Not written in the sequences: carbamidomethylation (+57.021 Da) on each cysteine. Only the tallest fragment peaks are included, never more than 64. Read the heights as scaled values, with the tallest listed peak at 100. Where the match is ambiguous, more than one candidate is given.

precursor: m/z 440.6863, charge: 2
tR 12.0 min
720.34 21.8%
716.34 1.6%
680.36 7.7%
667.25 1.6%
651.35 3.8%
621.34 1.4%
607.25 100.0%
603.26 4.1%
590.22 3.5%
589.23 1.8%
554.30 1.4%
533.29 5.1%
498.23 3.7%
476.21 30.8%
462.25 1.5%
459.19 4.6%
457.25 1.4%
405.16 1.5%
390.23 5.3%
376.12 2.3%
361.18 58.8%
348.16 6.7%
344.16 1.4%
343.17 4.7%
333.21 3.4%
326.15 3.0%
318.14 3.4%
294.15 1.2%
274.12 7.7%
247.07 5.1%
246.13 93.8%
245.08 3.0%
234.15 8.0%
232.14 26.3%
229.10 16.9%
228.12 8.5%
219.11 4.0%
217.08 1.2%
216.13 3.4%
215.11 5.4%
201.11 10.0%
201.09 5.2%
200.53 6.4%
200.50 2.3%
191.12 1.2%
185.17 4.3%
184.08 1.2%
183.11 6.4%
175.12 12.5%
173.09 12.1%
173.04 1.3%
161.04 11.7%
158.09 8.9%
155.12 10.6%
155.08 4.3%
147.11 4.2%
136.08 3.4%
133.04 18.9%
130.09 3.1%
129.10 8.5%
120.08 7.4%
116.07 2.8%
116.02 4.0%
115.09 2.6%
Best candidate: CLMDEGR
ID confidence: 0.99
Competing matches: none close
Modifications: only the fixed ones | Formula: C33H57N11O13S2 | Monoisotopic mass: 879.3579 Da | Precursor error: +0.2 ppm | Bonds covered: 6 of 6 | Precursor neutral mass: 879.358 Da
Labelled peaks: 133.04 a1+, 158.09 y1-NH3+, 175.12 y1+, 215.11 y2-NH3+, 217.08 int DE-CO, 232.14 y2+, 245.08 int DE, 246.13 a2+, 247.07 int MD, 274.12 b2+, 343.17 y3-H2O+, 344.16 y3-NH3+, 361.18 y3+, 376.12 int MDE, 405.16 b3+, 476.21 y4+, 590.22 y5-NH3+, 607.25 y5+, 720.34 y6+

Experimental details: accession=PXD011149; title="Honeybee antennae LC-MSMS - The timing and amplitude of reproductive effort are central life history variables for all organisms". The biological source of the sample is Apis mellifera. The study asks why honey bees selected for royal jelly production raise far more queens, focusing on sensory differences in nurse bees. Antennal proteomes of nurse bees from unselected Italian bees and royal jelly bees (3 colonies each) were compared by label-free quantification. The digesting enzyme was trypsin. The instrument used was Q Exactive.